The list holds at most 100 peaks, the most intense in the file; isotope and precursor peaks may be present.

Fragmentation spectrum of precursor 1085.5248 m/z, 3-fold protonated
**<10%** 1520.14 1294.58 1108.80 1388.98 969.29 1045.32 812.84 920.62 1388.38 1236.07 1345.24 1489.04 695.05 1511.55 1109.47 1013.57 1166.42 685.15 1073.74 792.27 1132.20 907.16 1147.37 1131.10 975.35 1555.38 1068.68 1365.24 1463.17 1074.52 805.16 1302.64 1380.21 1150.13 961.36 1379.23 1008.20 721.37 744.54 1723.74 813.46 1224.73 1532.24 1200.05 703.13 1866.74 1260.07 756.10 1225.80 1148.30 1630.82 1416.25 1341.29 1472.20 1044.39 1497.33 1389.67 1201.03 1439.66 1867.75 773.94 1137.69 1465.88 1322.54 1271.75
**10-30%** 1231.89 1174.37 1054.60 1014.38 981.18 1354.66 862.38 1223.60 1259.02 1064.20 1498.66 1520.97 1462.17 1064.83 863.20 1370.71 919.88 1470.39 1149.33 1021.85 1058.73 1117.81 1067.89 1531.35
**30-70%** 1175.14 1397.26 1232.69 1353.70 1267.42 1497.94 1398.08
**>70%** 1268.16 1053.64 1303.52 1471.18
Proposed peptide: SQVFSTAADNQPAVDVHVLQGERPM(ox)ANDNK
Estimated confidence: 0.99
Also possible: nothing close
Mods: oxidation on M25; Precursor error: +3.2 ppm; Matched intensity: 41%; Bonds covered: 15 of 29; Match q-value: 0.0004; Protein match: Chaperone protein DnaK (dnaK, A0A2T5ILN3); Residues: 394-423
Fragment ions:
y19^2+: 1053.64
y24^2+: 1303.52
y27^2+: 1471.18
y26^2+: 1397.26
y25^2+: 1353.70
y23^2+: 1267.42
b28^2+: 1497.94
y22^2+: 1231.89
y15^2+: 862.38
y12-18: 1370.71
y16^2+: 919.88
b11: 1149.33
y20^2+: 1117.81
y28^2+: 1520.14
y17^2+: 969.29
y14^2+: 812.84
y26-18^2+ or y12: 1388.38
b8: 792.27
b11 isotope: 1150.13
y8: 961.36
b7: 721.37
y15: 1723.74
b16: 1630.82

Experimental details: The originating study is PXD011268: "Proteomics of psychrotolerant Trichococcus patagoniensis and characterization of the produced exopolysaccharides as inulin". The sample under study is from Trichococcus patagoniensis. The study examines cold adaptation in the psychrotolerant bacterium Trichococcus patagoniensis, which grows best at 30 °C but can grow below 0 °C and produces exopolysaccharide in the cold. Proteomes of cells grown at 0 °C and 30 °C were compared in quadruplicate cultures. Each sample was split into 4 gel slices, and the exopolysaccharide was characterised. Recorded for this sample: strain: DSM 18806T; material: cells; treatment: growth at 30 °C; extract: French press lysate, in-gel tryptic digest; fraction: gel slice a. The proteins had been digested by trypsin. Instrument: LTQ Orbitrap; fragmentation: CID. Fragments were measured at unit resolution, so match them within 0.5 m/z.